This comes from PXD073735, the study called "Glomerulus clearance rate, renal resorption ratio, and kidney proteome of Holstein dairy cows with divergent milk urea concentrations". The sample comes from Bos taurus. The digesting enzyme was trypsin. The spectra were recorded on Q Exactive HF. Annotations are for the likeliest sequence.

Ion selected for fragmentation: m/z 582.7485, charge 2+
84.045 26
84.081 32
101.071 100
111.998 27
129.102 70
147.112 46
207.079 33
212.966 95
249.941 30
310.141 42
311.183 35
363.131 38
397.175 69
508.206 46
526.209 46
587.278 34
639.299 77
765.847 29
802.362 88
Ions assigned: 147.112: y1+, 310.141: y2+, 397.175: y3+, 526.209: y4+, 639.299: y5+, 802.362: y6+, 363.131: b3+, 129.102: y1-H2O+, 508.206: y4-H2O+, 207.079: a2+, 84.045: E-H2O immonium, 84.081: K-NH3 immonium, 101.071: Q immonium
Best match: M[Oxidation]SQYLESM[Dioxidation]K
Match probability: 90%
Alternatives: n/a
Mods: oxidation on M1 and dioxidation on M8 | Molecular formula: C47H77N11O19S2 | Theoretical neutral mass: 1163.4839 Da | Mass error: -1.2 ppm | Share of listed intensity explained: 74% | Stretches of unproven order: M1-Q3